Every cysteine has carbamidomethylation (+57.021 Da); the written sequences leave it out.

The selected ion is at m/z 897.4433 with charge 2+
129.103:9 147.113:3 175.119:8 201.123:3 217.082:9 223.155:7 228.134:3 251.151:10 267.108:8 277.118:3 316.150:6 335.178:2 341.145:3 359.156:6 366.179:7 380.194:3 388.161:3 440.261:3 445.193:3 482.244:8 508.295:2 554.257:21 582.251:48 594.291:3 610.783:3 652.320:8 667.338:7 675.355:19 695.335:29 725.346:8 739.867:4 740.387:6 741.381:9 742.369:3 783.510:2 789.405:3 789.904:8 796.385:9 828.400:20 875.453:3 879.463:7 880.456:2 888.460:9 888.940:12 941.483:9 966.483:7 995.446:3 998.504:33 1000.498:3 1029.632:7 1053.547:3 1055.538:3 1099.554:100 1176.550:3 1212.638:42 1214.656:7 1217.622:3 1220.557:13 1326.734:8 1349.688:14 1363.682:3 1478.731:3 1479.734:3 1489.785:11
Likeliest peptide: TDVEHITGLSFYQQR
Confidence: very strong
Runners-up: -
PTMs: none | Molecular formula: C79H120N22O26 | Calculated mass: 1792.8744 Da | Protein: Ectonucleotide pyrophosphatase/phosphodiesterase family member 1 (ENPP1, P22413) | Residues: 890-904 | Measured neutral mass: 1792.872 Da | Order not fixed by the main ion series: T1-D2, S10-F11, Y12-Q14
What each peak is:
129.103 9 unassigned
147.113 3 unassigned
175.119 8 y1
201.123 3 int LS
217.082 9 b2
223.155 7 int HI-CO
228.134 3 unassigned
251.151 10 int HI
267.108 8 int EH
277.118 3 unassigned
316.150 6 b3
335.178 2 unassigned
341.145 3 unassigned
359.156 6 unassigned
366.179 7 int VEH
380.194 3 int EHI
388.161 3 unassigned
440.261 3 unassigned
445.193 3 b4
482.244 8 unassigned
508.295 2 unassigned
554.257 21 a5
582.251 48 b5
594.291 3 y4
610.783 3 unassigned
652.320 8 unassigned
667.338 7 a6
675.355 19 y11++
695.335 29 b6
725.346 8 unassigned
739.867 4 y12++
740.387 6 unassigned
741.381 9 unassigned
742.369 3 unassigned
783.510 2 unassigned
789.405 3 y13++
789.904 8 unassigned
796.385 9 b7
828.400 20 y6
875.453 3 unassigned
879.463 7 unassigned
880.456 2 unassigned
888.460 9 unassigned
888.940 12 precursor-NH3++
941.483 9 y7
966.483 7 b9
995.446 3 unassigned
998.504 33 y8
1000.498 3 unassigned
1029.632 7 unassigned
1053.547 3 unassigned
1055.538 3 unassigned
1099.554 100 y9
1176.550 3 unassigned
1212.638 42 y10
1214.656 7 unassigned
1217.622 3 unassigned
1220.557 13 unassigned
1326.734 8 unassigned
1349.688 14 y11
1363.682 3 unassigned
1478.731 3 y12
1479.734 3 y12 isotope
1489.785 11 unassigned

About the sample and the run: Species: Homo sapiens. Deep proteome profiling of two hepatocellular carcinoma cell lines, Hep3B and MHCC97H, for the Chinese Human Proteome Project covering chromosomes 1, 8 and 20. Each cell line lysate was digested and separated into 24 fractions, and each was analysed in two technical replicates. Experimental condition: run type: fraction series; strain: Hep3B; material: cells; health: hepatocellular carcinoma; method: Q Exactive, data-dependent LC-MS/MS; fraction: fraction 8. MS/MS fragmentation: HCD.